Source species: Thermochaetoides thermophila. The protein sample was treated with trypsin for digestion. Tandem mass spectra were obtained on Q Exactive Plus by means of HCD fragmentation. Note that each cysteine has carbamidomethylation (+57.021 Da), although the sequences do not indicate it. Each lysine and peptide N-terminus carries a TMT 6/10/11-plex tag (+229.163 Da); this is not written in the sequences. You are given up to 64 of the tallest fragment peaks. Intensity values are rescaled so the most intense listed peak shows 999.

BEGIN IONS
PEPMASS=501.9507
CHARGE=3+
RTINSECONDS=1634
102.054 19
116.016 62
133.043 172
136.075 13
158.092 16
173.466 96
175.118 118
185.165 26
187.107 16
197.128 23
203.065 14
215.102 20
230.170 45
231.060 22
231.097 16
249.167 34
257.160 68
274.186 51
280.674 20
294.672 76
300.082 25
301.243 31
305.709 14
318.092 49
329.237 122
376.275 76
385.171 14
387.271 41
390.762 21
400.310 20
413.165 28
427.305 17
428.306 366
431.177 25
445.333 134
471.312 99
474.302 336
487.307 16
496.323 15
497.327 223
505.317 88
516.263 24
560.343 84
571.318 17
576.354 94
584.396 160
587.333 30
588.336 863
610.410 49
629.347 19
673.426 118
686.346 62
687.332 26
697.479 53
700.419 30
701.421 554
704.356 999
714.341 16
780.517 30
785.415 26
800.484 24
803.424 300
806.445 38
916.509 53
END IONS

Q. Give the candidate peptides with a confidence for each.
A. VVCLVDDSIVR, 99%

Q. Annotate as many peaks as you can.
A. imm(C(cam)) 133.043, y1-NH3+ 158.092, y1+ 175.118, internal VD-CO 187.107, internal DS 203.065, internal VD 215.102, whole tag 230.170, internal DD 231.060, y2-NH3+ 257.160, y2+ 274.186, internal DDS-H2O 300.082, a1+ 301.243, internal DDS 318.092, b1+ 329.237, y3+ 387.271, a2+ 400.310, b2+ 428.306, internal DDSI 431.177, y4+ 474.302, a3+ 560.343, y5-H2O+ 571.318, b3+ 588.336, a4+ 673.426, y6-H2O+ 686.346, y6-NH3+ 687.332, b4+ 701.421, y6+ 704.356, y7-H2O+ 785.415, b5+ 800.484, y7+ 803.424, y8+ 916.509
Looks chimeric with: VAAILTEAEK/3 at m/z 501.64, with y1+ 376.275, b3+ 471.312, y2+ 505.317, y3+ 576.354, b4+ 584.396, b5+ 697.479, y5+ 806.445